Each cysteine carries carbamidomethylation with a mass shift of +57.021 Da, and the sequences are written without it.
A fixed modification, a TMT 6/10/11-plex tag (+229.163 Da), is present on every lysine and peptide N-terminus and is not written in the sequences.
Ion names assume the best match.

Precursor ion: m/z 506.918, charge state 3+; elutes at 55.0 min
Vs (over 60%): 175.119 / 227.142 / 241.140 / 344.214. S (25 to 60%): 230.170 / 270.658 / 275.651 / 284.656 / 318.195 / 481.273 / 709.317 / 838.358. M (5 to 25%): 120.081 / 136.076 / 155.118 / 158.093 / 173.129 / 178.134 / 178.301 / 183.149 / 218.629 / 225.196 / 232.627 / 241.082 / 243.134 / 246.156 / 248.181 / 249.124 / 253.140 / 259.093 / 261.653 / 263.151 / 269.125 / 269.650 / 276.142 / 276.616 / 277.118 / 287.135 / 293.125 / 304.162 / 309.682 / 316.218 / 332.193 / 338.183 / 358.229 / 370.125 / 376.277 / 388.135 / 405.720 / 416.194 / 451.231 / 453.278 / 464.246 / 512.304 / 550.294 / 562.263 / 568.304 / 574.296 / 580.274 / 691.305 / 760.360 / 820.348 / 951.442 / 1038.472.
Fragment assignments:
175.119,y1
304.162,y2
451.231,y3
580.274,y4
709.317,y5
838.358,y6
951.442,y7
1038.472,y8
344.214,b1
481.273,b2
241.140,b2^2+
568.304,b3
284.656,b3^2+
405.720,b5^2+
158.093,y1-NH3
287.135,y2-NH3
562.263,y4-H2O
691.305,y5-H2O
820.348,y6-H2O
464.246,b2-NH3
232.627,b2-NH3^2+
550.294,b3-H2O
275.651,b3-H2O^2+
276.142,b3-NH3^2+
332.193,b4-H2O^2+
316.218,a1
453.278,a2
241.082,int. EE-H2O
243.134,int. LE
249.124,int. EF-CO
259.093,int. EE
277.118,int. EF
338.183,int. HSL
370.125,int. EEE-H2O
388.135,int. EEE
120.081,imm F
230.170,whole tag
Interpretation: NHSLEEEFER
Conf.: 99%
Explained intensity: 67% | Bond coverage: 9 of 9 | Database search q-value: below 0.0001 | Stretches of unproven order: none

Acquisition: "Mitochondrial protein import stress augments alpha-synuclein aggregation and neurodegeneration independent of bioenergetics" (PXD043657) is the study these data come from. Organism(s): Mus musculus. Cleaved with trypsin. MS used: Orbitrap Fusion Lumos.